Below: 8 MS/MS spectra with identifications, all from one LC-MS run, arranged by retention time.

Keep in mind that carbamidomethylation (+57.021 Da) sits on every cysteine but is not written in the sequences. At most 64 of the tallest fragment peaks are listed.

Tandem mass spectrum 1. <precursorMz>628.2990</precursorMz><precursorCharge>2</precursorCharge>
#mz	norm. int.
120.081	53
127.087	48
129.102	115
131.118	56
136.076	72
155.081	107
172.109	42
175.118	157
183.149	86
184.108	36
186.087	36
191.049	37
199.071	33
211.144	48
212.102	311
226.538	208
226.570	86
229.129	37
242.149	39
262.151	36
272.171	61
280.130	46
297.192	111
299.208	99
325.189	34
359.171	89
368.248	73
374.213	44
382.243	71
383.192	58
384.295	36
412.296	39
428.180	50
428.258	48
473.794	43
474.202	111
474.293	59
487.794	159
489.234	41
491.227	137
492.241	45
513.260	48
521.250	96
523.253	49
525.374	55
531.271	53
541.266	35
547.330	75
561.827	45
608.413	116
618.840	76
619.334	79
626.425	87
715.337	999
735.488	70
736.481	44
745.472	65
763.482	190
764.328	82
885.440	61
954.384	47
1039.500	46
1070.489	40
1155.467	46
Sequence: DTGPGIPEDAQR (very strong, 99%)
Modifications: none
Bonds covered: 7 of 11
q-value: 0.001
Organism: Fervidobacterium changbaicum
Observed mass: 1254.583 Da
Residues whose order the peaks leave open: D1-T2, G3-P4, P7-E8, A10-Q11
Peak assignments: 175.118 = y1 | 199.071 = b2-H2O | 212.102 = internal-GPG | 325.189 = internal-GPGI | 374.213 = y3 | 428.180 = b5 | 489.234 = y4 | 523.253 = b6-H2O | 541.266 = b6 | 715.337 = y6 | 885.440 = y8 | 1039.500 = y10

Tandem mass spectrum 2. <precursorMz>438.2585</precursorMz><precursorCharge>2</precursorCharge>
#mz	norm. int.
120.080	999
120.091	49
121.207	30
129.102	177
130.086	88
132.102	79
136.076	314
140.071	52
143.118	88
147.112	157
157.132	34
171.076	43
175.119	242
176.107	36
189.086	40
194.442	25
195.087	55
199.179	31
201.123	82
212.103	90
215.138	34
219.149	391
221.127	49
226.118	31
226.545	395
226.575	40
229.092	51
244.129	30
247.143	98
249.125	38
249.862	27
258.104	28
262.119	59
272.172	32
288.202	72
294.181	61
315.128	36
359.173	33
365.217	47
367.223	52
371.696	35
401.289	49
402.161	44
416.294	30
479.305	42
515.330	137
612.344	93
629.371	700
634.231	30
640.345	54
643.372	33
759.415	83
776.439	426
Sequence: VFNNLIR (very strong, 99%)
Modifications: none
Bonds covered: 6 of 6
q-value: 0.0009
Organism: Fervidobacterium changbaicum
Observed mass: 874.502 Da
Residues whose order the peaks leave open: none
Peak assignments: 120.080 = Imm-F | 175.119 = y1 | 219.149 = a2 | 229.092 = internal-NN | 247.143 = b2 | 262.119 = internal-FN | 288.202 = y2 | 401.289 = y3 | 515.330 = y4 | 612.344 = y5-NH3 | 629.371 = y5 | 759.415 = y6-NH3 | 776.439 = y6

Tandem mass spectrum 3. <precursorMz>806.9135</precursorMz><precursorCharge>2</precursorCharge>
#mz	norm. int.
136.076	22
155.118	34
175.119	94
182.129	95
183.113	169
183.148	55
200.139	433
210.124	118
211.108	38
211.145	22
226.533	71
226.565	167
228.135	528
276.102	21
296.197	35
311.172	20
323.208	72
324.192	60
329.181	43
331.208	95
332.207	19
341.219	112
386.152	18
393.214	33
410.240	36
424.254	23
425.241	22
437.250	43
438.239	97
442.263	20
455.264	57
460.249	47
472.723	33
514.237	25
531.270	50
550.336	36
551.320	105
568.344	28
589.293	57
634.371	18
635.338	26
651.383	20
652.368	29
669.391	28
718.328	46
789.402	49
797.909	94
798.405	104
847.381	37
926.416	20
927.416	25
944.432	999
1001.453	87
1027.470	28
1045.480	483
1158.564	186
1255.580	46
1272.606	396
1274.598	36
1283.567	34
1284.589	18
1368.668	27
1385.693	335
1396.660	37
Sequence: QVINLTPEEEEGVR (very strong, 99%)
Modifications: none
Bonds covered: 11 of 13
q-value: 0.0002
Organism: Fervidobacterium changbaicum
Observed mass: 1611.812 Da
Residues whose order the peaks leave open: Q1-V2, G12-V13
Peak assignments: 175.119 = y1 | 200.139 = a2 | 210.124 = b2-H2O | 211.108 = b2-NH3 | 228.135 = b2 | 311.172 = internal-NLT-H2O | 323.208 = b3-H2O | 324.192 = b3-NH3 | 329.181 = internal-NLT | 331.208 = y3 | 341.219 = b3 | 437.250 = b4-H2O | 438.239 = b4-NH3 | 442.263 = internal-INLT | 455.264 = b4 | 460.249 = y4 | 472.723 = y8^2+ | 514.237 = y9-H2O^2+ | 550.336 = b5-H2O | 551.320 = b5-NH3 | 568.344 = b5 | 589.293 = y5 | 651.383 = b6-H2O | 652.368 = b6-NH3 | 669.391 = b6 | 718.328 = y6 | 797.909 = parent-H2O^2+ | 798.405 = parent-NH3^2+ | 847.381 = y7 | 926.416 = y8-H2O | 927.416 = y8-NH3 | 944.432 = y8 | 1027.470 = y9-H2O | 1045.480 = y9 | 1158.564 = y10 | 1255.580 = y11-NH3 | 1272.606 = y11 | 1368.668 = y12-NH3 | 1385.693 = y12

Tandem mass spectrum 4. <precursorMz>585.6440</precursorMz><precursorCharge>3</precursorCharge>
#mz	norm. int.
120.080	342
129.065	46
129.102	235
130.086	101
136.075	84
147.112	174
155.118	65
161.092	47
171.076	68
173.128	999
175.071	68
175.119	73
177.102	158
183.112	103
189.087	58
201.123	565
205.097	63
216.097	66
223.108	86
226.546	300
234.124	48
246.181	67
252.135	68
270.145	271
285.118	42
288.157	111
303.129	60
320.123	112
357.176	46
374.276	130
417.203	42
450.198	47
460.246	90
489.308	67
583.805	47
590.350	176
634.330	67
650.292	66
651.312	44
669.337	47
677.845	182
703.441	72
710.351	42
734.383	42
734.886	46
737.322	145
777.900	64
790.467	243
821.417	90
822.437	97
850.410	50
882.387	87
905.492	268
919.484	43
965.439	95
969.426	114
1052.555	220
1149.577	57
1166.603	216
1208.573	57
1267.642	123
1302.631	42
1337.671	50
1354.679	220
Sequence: ISSISTNFDSLTDKVK (very strong, 99%)
Modifications: none
Bonds covered: 15 of 15
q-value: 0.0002
Organism: Fervidobacterium changbaicum
Observed mass: 1753.910 Da
Residues whose order the peaks leave open: none
Peak assignments: 120.080 = Imm-F | 129.102 = y1-H2O | 130.086 = y1-NH3 | 147.112 = y1 | 161.092 = internal-ST-CO | 171.076 = internal-ST-H2O | 173.128 = a2 | 175.071 = internal-SS | 183.112 = b2-H2O | 189.087 = internal-ST | 201.123 = b2 | 216.097 = internal-TN | 246.181 = y2 | 270.145 = b3-H2O | 285.118 = internal-STN-H2O | 288.157 = b3 | 303.129 = internal-STN | 374.276 = y3 | 450.198 = internal-STNF | 489.308 = y4 | 583.805 = y10^2+ | 590.350 = y5 | 634.330 = y11^2+ | 669.337 = y12-NH3^2+ | 677.845 = y12^2+ | 703.441 = y6 | 734.383 = y13^2+ | 734.886 = y13^2+ isotope | 777.900 = y14^2+ | 790.467 = y7 | 821.417 = y15^2+ | 905.492 = y8 | 1052.555 = y9 | 1149.577 = y10-NH3 | 1166.603 = y10 | 1267.642 = y11 | 1337.671 = y12-NH3 | 1354.679 = y12

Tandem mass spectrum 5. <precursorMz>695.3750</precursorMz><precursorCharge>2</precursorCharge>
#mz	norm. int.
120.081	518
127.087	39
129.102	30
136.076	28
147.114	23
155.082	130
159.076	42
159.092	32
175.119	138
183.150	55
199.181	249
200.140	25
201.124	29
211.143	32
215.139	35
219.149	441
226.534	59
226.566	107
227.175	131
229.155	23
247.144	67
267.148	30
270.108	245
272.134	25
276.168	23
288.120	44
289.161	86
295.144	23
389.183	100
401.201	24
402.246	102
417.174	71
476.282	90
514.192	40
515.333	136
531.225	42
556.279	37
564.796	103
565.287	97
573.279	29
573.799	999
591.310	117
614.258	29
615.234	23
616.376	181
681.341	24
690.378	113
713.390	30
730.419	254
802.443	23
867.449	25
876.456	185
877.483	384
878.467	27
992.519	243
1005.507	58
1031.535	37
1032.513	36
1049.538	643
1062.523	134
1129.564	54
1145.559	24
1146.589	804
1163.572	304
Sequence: LLTGEWVDSITR (very strong, 99%)
Modifications: none
Bonds covered: 9 of 11
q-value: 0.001
Organism: Fervidobacterium changbaicum
Observed mass: 1388.735 Da
Residues whose order the peaks leave open: S9-I10
Peak assignments: 159.092 = Imm-W | 175.119 = y1 | 199.181 = a2 | 227.175 = b2 | 276.168 = y2 | 476.282 = y4 | 573.279 = y10-H2O^2+ | 591.310 = y5 | 690.378 = y6 | 876.456 = y7 | 1005.507 = y8 | 1062.523 = y9 | 1145.559 = y10-H2O | 1163.572 = y10

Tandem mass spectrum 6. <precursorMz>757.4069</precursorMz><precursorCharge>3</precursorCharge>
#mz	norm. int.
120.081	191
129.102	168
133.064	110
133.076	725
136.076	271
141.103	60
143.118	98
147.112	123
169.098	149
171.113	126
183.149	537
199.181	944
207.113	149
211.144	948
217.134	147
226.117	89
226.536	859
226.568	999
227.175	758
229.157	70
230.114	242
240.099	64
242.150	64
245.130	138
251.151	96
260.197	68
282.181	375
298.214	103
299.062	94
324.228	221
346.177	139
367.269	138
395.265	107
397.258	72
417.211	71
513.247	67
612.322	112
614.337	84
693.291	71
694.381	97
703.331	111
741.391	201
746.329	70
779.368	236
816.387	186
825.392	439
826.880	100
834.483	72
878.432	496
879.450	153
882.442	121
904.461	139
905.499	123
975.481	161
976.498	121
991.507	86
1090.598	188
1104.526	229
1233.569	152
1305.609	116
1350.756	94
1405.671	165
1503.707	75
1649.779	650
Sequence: ILAPIIPFTAEEAYQESHLK (very strong, 99%)
Modifications: none
Bonds covered: 13 of 19
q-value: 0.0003
Organism: Fervidobacterium changbaicum
Observed mass: 2269.199 Da
Residues whose order the peaks leave open: P7-F8, T9-A10, Q15-S17
Peak assignments: 120.081 = Imm-F | 129.102 = y1-H2O | 136.076 = Imm-Y | 147.112 = y1 | 199.181 = a2 | 227.175 = b2 | 260.197 = y2 | 282.181 = internal-LAP | 298.214 = b3 | 324.228 = internal-PII | 346.177 = internal-PFT | 367.269 = a4 | 395.265 = b4 | 397.258 = y3 | 417.211 = internal-PFTA | 703.331 = y12^2+ | 741.391 = y6 | 816.387 = y14-H2O^2+ | 825.392 = y14^2+ | 904.461 = y7 | 975.481 = y8 | 1104.526 = y9 | 1233.569 = y10 | 1405.671 = y12 | 1649.779 = y14

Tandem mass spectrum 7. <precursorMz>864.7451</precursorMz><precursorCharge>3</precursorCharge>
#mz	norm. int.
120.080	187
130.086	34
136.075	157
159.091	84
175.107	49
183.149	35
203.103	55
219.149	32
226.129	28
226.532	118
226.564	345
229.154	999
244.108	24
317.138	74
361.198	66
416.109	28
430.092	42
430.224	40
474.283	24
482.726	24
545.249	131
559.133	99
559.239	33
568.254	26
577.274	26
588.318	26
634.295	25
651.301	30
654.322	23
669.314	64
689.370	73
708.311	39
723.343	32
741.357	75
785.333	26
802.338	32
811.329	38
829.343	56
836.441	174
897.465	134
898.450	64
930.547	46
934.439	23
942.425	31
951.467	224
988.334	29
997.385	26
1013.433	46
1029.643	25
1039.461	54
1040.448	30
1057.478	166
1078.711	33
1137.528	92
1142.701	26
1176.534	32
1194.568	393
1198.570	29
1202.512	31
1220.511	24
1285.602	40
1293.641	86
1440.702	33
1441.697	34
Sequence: TTTEM(ox)KQQSTFVGWDFTNIWR (very strong, 99%)
Modifications: oxidation on M5
Bonds covered: 11 of 20
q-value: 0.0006
Organism: Fervidobacterium changbaicum
Observed mass: 2591.213 Da
Residues whose order the peaks leave open: T3-Q8, S9-T10, G13-W14, W20-R21
Peak assignments: 120.080 = Imm-F | 159.091 = Imm-W | 175.107 = a2 | 203.103 = b2 | 361.198 = y2 | 474.283 = y3 | 482.726 = b8^2+ | 568.254 = b10-NH3^2+ | 588.318 = y4 | 689.370 = y5 | 836.441 = y6 | 934.439 = y7-NH3 | 951.467 = y7 | 1194.568 = y9 | 1293.641 = y10 | 1440.702 = y11 | 1441.697 = y11 isotope

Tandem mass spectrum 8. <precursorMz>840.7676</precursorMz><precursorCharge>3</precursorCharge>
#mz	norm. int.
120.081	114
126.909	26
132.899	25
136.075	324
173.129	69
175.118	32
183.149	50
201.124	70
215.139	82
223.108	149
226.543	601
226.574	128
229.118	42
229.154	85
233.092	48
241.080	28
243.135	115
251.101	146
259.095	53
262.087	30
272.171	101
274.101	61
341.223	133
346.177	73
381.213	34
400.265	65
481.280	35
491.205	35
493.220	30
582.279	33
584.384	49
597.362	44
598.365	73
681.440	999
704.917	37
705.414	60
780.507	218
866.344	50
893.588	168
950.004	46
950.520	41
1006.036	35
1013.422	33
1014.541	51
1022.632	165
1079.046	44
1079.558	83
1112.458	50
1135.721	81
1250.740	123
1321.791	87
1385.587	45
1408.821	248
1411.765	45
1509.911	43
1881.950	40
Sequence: YSIEEEDFVSADLELVPALKPR (very strong, 99%)
Modifications: none
Bonds covered: 18 of 21
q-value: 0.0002
Organism: Fervidobacterium changbaicum
Observed mass: 2519.281 Da
Residues whose order the peaks leave open: Y1-S2, E6-D7, A18-L19
Peak assignments: 120.081 = Imm-F | 136.075 = Imm-Y | 173.129 = internal-SI-CO | 175.118 = y1 | 201.124 = internal-SI | 215.139 = internal-IE-CO | 223.108 = a2 | 229.118 = internal-DL | 233.092 = b2-H2O | 243.135 = internal-IE | 251.101 = b2 | 272.171 = y2 | 274.101 = internal-SAD | 341.223 = y6^2+ | 346.177 = b3-H2O | 400.265 = y3 | 493.220 = b4 | 584.384 = y5 | 681.440 = y6 | 704.917 = y13^2+ | 705.414 = y13^2+ isotope | 780.507 = y7 | 866.344 = b7 | 893.588 = y8 | 950.004 = y17^2+ | 1006.036 = y18-NH3^2+ | 1013.422 = b8 | 1014.541 = y18^2+ | 1022.632 = y9 | 1079.046 = y19^2+ | 1112.458 = b9 | 1135.721 = y10 | 1250.740 = y11 | 1321.791 = y12 | 1385.587 = b12 | 1408.821 = y13

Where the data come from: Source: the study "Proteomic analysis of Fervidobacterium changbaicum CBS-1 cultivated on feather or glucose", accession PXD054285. Material from Fervidobacterium changbaicum was analysed. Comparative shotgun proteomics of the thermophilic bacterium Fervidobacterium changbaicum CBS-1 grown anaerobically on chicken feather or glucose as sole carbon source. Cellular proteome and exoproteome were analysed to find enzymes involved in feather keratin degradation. Bead-beating protein extraction, short SDS-PAGE migration, single band excision, cysteine alkylation, trypsin digestion; Exploris 480 data-dependent acquisition, label-free spectral counting. Recorded for this sample: strain: CBS-1; genome: CP026721. Protease used: trypsin. Measurements were performed with Orbitrap Exploris 480 as the instrument.